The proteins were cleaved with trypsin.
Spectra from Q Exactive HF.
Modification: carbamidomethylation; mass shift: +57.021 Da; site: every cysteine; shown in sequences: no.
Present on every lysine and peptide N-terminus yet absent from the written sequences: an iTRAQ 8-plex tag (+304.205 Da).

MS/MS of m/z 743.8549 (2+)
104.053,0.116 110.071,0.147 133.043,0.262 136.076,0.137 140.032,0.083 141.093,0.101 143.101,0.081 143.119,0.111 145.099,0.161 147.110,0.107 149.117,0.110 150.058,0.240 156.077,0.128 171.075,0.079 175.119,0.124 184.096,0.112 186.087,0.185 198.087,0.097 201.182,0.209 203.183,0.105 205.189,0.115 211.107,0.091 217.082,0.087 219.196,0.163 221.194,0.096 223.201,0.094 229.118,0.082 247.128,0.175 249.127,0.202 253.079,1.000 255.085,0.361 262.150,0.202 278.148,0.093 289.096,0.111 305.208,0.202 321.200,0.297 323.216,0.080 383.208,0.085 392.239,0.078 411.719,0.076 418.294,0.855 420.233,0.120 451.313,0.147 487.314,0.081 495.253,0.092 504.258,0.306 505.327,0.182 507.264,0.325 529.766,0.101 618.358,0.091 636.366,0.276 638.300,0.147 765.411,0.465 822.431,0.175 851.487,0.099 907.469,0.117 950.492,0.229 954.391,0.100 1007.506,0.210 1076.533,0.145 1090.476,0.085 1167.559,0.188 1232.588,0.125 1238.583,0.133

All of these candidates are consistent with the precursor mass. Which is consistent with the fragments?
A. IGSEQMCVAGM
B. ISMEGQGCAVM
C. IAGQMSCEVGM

B, sequence ISMEGQGCAVM. The matched b and y ions number 3 for A, 11 for B and 2 for C.

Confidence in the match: near certain
Ions assigned:
| m/z | ion |
|---|---|
| 104.05 | imm. M |
| 133.04 | imm. C(cam) |
| 150.06 | y1 |
| 249.13 | y2 |
| 289.10 | internal GCA |
| 418.29 | b1 |
| 487.31 | b2-H2O |
| 505.33 | b2 |
| 618.36 | b3-H2O |
| 636.37 | b3 |
| 765.41 | b4 |
| 822.43 | b5 |
| 950.49 | b6 |
| 1007.51 | b7 |
| 1167.56 | b8 |
| 1238.58 | b9 |